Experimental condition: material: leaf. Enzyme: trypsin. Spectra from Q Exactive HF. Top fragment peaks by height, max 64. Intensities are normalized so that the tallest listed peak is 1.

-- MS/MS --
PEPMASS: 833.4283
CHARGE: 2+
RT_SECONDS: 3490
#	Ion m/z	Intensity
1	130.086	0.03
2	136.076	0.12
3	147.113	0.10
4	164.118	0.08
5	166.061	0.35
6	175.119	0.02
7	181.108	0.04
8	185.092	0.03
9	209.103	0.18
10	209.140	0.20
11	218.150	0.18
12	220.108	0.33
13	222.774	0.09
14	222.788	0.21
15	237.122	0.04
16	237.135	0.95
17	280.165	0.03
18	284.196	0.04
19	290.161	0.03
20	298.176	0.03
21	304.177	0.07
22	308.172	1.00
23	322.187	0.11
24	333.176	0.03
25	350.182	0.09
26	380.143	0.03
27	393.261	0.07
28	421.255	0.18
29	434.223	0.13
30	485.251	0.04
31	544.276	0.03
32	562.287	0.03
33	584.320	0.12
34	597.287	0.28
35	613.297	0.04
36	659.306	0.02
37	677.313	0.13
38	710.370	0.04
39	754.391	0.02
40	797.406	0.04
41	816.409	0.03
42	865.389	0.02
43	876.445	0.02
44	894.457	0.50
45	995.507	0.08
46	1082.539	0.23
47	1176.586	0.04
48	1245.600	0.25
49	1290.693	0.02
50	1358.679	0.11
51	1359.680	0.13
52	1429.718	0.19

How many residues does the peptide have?
The peptide is 15 residues long.

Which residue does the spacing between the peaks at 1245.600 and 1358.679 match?
That is a gap of 113.079, so it matches leucine or isoleucine (L/I) (residue mass 113.084).

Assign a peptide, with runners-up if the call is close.
1. VHALYSTPSIYTDAK (firm)

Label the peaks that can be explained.
147.113 [y1 +K], 218.150 [y2 +A], 333.176 [y3 +D], 434.223 [y4 +T], 597.287 [y5 +Y], 710.370 [y6 +I], 797.406 [y7 +S], 894.457 [y8 +P], 995.507 [y9 +T], 1082.539 [y10 +S], 1245.600 [y11 +Y], 1358.679 [y12 +L], 1429.718 [y13 +A], 237.135 [b2 +VH], 308.172 [b3 +A], 421.255 [b4 +L], 584.320 [b5 +Y], 130.086 [y1-NH3], 876.445 [y8-H2O], 290.161 [b3-H2O], 754.391 [b7-H2O], 209.140 [a2], 393.261 [a4], 181.108 [internal HA-CO], 185.092 [internal PS], 209.103 [internal HA], 280.165 [internal PSI-H2O], 298.176 [internal PSI], 322.187 [internal HAL], 380.143 [internal YTD], 485.251 [internal HALY], 562.287 [internal PSIYT], 677.313 [internal PSIYTD], 136.076 [imm(Y)], 1359.680 [y12 M+1]

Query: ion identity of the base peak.
The ion observed at m/z 308.172 is b3. It represents the first 3 residues (VHA), charge 1+.

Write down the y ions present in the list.
y1, y2, y3, y4, y5, y6, y7, y8, y9, y10, y11, y12 and y13.

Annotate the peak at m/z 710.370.
m/z 710.370 is y6: the last 6 residues (IYTDAK), charge 1+.

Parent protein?
Alpha-mannosidase (KK1_041802, A0A151R392), residues 330 to 344.